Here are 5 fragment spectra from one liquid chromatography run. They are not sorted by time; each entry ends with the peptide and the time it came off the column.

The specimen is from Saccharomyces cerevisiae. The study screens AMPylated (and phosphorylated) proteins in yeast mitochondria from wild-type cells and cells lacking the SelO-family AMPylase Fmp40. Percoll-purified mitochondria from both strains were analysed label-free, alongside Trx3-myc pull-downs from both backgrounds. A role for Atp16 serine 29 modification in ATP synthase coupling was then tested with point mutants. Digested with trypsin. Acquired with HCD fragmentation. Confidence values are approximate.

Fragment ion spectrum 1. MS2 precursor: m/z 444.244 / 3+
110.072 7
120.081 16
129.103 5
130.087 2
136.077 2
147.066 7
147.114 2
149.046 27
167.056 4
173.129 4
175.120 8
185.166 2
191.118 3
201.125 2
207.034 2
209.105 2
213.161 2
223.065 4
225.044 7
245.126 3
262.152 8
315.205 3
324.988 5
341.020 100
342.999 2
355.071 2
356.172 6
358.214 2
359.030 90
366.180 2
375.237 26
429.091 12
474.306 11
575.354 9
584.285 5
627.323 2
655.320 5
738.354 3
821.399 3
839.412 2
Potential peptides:
1. FAHLDATTVLSR	almost certain
Peak labels: {"y3": 375.237, "immonium F": 120.081, "y4": 474.306, "y5": 575.354, "y2": 262.152, "y1": 175.120, "immonium H": 110.072, "b3": 356.172, "b5": 584.285, "b6": 655.320, "b7-H2O": 738.354, "a2": 191.118, "y2-NH3": 245.126, "y3-NH3": 358.214, "internal HLD": 366.180, "b8-H2O": 839.412}
tR = 40.4 min

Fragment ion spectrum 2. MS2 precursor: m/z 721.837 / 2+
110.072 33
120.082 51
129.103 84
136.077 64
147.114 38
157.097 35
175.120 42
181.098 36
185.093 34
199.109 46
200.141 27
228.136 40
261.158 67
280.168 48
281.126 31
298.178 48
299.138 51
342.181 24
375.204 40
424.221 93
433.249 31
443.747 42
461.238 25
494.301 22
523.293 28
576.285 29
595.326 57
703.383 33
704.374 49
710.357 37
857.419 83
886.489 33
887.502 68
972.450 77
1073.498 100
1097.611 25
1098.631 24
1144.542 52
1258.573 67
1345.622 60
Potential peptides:
1. PSNATDFDSVYAR	almost certain
Peak labels: {"y9": 1073.498, "y7": 857.419, "y8": 972.450, "y11": 1258.573, "immonium Y": 136.077, "y12": 1345.622, "y5": 595.326, "y10": 1144.542, "immonium F": 120.082, "b3": 299.138, "y1": 175.120, "y6": 710.357, "a2": 157.097, "b2": 185.093, "b3-H2O": 281.126}
tR = 34.2 min

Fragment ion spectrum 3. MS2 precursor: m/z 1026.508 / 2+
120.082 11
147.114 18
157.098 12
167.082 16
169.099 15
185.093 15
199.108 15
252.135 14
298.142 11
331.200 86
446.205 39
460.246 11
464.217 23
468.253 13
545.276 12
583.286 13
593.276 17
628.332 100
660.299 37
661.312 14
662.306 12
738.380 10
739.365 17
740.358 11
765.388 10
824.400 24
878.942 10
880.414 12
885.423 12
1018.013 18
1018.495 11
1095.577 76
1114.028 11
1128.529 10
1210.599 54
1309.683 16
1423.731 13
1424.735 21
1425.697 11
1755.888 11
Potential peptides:
1. EPAPSFNVDPLEQPAEPSK	almost certain
Peak labels: {"y6": 628.332, "y3": 331.200, "y10": 1095.577, "y11": 1210.599, "internal PSFN": 446.205, "internal PSFNVD": 660.299, "b8-H2O": 824.400, "b5-H2O": 464.217, "y13 isotope": 1424.735, "p-NH3++": 1018.013, "y1": 147.114, "y7-NH3": 739.365, "internal PS-H2O": 167.082, "y12": 1309.683, "internal PS": 185.093, "a2": 199.108, "internal PA": 169.099, "y13": 1423.731, "internal PS-CO": 157.098, "y8": 885.423, "internal PSFNV": 545.276, "y4": 460.246, "b3": 298.142, "immonium F": 120.082, "y7-H2O": 738.380}
tR = 52.8 min

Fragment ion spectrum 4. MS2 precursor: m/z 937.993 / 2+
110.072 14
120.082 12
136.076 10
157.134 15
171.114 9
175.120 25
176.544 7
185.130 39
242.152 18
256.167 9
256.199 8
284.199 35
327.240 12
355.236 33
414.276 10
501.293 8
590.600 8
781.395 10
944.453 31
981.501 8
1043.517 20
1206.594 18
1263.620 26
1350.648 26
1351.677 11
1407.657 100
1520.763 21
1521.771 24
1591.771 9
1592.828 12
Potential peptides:
1. LAVAIGSGYVYQTTFER	almost certain
Peak labels: {"y12": 1407.657, "b2": 185.130, "b3": 284.199, "b4": 355.236, "y7": 944.453, "y11": 1350.648, "y10": 1263.620, "y1": 175.120, "y13 isotope": 1521.771, "y13": 1520.763, "y8": 1043.517, "internal AVA": 242.152, "y9": 1206.594, "a2": 157.134, "immonium F": 120.082, "a4": 327.240, "y6": 781.395, "immonium Y": 136.076, "y14": 1591.771, "internal AV": 171.114, "a3": 256.199}
tR = 59.8 min

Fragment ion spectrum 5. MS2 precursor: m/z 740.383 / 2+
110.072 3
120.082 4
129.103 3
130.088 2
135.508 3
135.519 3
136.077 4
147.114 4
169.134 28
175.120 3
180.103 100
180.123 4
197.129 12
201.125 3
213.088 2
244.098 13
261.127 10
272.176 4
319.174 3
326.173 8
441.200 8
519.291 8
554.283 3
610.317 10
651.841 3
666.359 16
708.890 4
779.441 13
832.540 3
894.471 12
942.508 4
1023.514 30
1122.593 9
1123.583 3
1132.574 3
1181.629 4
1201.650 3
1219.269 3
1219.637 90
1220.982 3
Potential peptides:
1. LM(ox)PVEDIFSISGR	almost certain
Peak labels: {"y11": 1219.637, "y9": 1023.514, "y6": 666.359, "y7": 779.441, "b2-CH4SO": 197.129, "y8": 894.471, "b2": 261.127, "y11++": 610.317, "y10": 1122.593, "internal PVED": 441.200, "internal PVE": 326.173, "y5": 519.291, "immonium F": 120.082, "y1": 175.120, "internal PVEDI": 554.283, "y3": 319.174, "internal SI": 201.125}
tR = 66.4 min